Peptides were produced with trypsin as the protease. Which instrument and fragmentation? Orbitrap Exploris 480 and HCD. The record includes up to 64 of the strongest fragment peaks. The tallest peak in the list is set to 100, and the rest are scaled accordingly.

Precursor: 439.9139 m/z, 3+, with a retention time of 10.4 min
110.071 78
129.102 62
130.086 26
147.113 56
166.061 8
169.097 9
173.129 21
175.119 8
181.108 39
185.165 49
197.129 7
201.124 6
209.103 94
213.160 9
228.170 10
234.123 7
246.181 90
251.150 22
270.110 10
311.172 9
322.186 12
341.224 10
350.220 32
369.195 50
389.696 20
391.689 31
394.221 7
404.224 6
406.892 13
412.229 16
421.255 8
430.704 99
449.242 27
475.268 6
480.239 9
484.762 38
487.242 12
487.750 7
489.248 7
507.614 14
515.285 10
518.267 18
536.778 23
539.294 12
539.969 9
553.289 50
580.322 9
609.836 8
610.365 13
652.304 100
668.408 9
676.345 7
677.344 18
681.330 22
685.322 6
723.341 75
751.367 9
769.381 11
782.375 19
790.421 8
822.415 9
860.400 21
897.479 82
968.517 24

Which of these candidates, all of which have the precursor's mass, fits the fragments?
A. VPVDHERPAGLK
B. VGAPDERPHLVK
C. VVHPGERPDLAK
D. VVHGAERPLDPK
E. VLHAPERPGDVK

Final answer: E, VLHAPERPGDVK.

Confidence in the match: secure
Ion assignments: 110.07: imm H; 129.10: y1-H2O; 130.09: y1-NH3; 147.11: y1; 169.10: internal-AP; 181.11: y3++; 185.17: a2; 209.10: internal-HA; 213.16: b2; 228.17: y2-H2O; 246.18: y2; 251.15: internal-LH; 270.11: internal-PGD; 322.19: internal-LHA; 350.22: b3; 369.20: y10+++; 406.89: y11+++; 421.26: b4; 449.24: y8++; 484.76: y9++; 515.29: y5; 536.78: b10++; 553.29: y10++; 609.84: y11++; 652.30: internal-PERPGD; 897.48: y8; 968.52: y9